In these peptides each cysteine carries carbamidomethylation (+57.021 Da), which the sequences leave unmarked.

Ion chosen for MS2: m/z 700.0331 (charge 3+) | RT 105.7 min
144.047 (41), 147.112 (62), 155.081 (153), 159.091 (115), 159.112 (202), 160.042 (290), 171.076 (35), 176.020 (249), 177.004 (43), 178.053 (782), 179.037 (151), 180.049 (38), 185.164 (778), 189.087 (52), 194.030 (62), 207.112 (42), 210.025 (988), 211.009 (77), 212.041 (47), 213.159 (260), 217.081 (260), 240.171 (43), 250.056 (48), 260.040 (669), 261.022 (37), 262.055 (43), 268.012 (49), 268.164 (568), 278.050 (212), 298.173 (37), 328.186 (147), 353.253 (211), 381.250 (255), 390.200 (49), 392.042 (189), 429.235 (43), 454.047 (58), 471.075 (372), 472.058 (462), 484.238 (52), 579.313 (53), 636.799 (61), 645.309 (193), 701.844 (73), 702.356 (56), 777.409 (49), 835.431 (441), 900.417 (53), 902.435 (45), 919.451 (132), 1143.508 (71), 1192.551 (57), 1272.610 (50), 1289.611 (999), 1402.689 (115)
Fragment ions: 147.112 [y1], 390.200 [y3], 919.451 [y8], 1192.551 [y10], 1289.611 [y11], 645.309 [y11(2+)], 1402.689 [y12], 701.844 [y12(2+)], 835.431 [y15(2+)], 213.159 [b2], 328.186 [b3], 429.235 [b4], 902.435 [y8-NH3], 636.799 [y11-NH3(2+)], 185.164 [a2], 268.164 [int. PGL], 298.173 [int. LPS], 381.250 [int. PGLL], 159.091 [immonium W]
Best candidate: VIDTPGLLPSWSDQAKNEK, 99%
Modifications: none
Calculated mass: 2097.0742 Da
Mass error: +1.5 ppm
Bond coverage: 9 of 18
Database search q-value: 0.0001
Precursor neutral mass: 2097.077 Da
Order taken from the database: V1-I2, P5-L7, S10-W11, S12-K16, N17-E18

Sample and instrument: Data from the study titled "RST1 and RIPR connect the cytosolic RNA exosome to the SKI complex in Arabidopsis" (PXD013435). Material from Arabidopsis thaliana was analysed. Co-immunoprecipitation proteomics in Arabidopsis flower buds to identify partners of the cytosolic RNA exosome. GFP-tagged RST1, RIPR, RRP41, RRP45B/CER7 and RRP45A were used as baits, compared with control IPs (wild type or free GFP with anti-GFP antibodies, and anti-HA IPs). Sample details: strain: Col-0; material: flower buds. The enzyme used for digestion was trypsin. Instrument for these spectra: Q Exactive.